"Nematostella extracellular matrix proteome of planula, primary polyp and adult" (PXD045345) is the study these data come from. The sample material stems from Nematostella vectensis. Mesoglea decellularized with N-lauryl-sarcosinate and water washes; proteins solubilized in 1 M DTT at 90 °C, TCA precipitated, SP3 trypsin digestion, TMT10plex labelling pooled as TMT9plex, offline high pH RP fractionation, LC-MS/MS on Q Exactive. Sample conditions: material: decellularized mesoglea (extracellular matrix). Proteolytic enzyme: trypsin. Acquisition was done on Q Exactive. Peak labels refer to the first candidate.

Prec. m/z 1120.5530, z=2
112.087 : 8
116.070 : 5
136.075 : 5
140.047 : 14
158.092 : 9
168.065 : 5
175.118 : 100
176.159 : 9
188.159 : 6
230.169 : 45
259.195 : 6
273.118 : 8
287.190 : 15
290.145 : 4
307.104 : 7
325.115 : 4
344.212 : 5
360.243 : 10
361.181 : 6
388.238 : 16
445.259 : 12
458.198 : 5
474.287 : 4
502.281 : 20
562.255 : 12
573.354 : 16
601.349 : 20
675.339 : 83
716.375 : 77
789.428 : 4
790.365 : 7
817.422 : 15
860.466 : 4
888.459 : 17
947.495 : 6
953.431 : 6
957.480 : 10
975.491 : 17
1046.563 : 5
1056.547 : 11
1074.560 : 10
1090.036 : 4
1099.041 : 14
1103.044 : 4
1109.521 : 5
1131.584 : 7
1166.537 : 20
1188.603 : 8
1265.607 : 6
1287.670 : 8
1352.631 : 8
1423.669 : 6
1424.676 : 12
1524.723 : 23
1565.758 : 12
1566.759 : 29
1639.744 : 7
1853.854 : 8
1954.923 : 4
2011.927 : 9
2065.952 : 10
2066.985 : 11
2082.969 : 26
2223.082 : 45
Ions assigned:
  175.118 y1+
  675.339 y6+
  716.375 b6+
  230.169 tag ion
  1524.723 y15+
  1166.537 y11+
  601.349 b5+
  502.281 b4+
  975.491 b9+
  888.459 b8+
  573.354 a5+
  388.238 b2+
  817.422 b7+
  287.190 b1+
  445.259 b3+
  562.255 y5+
  1565.758 b15+
  1056.547 b10-H2O+
  1074.560 b10+
  957.480 b9-H2O+
  360.243 a2+
  158.092 y1-NH3+
  112.087 immonium R-NH3
  1287.670 b13+
  1352.631 y13+
  273.118 y2-NH3+
  1188.603 b12+
  1639.744 y16+
  1131.584 b11+
  790.365 y7+
  953.431 y8+
  259.195 a1+
  361.181 y3+
  1423.669 y14+
  1265.607 y12+
  947.495 a9+
  1109.521 y10+
  458.198 y4-NH3+
  1046.563 a10+
  136.075 immonium Y
  860.466 a8+
  789.428 a7+
  290.145 y2+
  474.287 a4+
Putative IDs:
1. (tmt)-GTGGVDTASVGGVYDISNADR 99%
Mass error: -0.2 ppm; Explained intensity: 75%; Bonds covered: 19 of 20; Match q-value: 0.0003; Protein: creatine kinase (cytoplasmic creatine kinase, A7RQU9); Residues: 318-338; Taxon: Nematostella vectensis; Measured neutral mass: 2239.091 Da